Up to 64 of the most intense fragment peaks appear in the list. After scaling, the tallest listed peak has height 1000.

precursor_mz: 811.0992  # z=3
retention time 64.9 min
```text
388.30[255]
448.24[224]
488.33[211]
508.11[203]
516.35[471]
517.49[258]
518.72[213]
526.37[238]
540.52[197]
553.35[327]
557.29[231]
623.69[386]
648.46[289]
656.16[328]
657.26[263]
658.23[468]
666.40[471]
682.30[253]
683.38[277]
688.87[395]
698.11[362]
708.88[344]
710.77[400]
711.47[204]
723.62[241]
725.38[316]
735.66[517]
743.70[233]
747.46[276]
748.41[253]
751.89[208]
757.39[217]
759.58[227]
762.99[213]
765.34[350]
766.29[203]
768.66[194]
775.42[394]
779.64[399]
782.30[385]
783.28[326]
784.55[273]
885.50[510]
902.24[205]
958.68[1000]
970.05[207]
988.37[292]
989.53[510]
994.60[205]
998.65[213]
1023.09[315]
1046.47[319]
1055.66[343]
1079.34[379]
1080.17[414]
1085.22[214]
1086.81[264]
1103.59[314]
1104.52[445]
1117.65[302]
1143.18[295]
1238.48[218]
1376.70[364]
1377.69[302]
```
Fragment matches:
mz,ion
388.30,y3
516.35,y4
658.23,y11^2
688.87,b13^2
708.88,y12^2
757.39,y6
885.50,y7
902.24,b17^2
958.68,b18^2
998.65,y8
1055.66,y9
1079.34,b20^2
1143.18,b21^2
1376.70,b13
1377.69,b13+i
Candidate sequences:
- AAADETQISQTFIGLQQLQLQK 90%
Modifications: none
Formula: C106H175N29O36
Calculated monoisotopic mass: 2430.2755 Da
Mass error: +0.1 ppm
Intensity explained: 29%
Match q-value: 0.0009
Protein match: C3H1-type domain-containing protein (TCDM_11529, V5B944)
Taxon: Trypanosoma cruzi
Measured neutral mass: 2430.276 Da
Order not shown by the fragments: A1-Q10, F12-I13

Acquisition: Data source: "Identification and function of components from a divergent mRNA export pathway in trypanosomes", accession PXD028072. Sample source (organism): Trypanosoma cruzi Dm28c. Protease: trypsin. Instrument of acquisition: LTQ Orbitrap XL ETD. Fragments were measured at unit resolution, so match them within 0.5 m/z.